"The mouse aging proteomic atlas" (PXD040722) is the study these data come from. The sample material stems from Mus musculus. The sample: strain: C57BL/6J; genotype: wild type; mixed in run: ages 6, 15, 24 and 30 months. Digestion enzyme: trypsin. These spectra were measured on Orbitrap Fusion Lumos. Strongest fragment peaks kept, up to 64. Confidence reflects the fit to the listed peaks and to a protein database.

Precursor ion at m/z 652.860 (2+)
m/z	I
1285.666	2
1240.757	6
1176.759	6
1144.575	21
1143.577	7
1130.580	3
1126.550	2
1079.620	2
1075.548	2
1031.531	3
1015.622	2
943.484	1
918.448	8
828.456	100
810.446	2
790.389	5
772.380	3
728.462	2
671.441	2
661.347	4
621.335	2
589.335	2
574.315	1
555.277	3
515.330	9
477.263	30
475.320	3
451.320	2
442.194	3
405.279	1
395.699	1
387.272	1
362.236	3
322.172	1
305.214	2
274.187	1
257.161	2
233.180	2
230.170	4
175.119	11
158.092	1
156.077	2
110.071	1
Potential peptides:
  [TMTpro]-GDPSEQLVR (prob. 0.99)
Bonds covered: 8 of 8; Taxon: Mus musculus; Stretches of unproven order: none
What each peak is: 158.092 -> y1-NH3 | 175.119 -> y1 | 257.161 -> y2-NH3 | 274.187 -> y2 | 305.214 -> cleaved tag | 362.236 -> b1 | 387.272 -> y3 | 442.194 -> int PSEQ | 477.263 -> b2 | 515.330 -> y4 | 555.277 -> int PSEQL | 574.315 -> b3 | 661.347 -> b4 | 772.380 -> b5-H2O | 790.389 -> b5 | 810.446 -> y7-H2O | 828.456 -> y7 | 918.448 -> b6 | 943.484 -> y8 | 1031.531 -> b7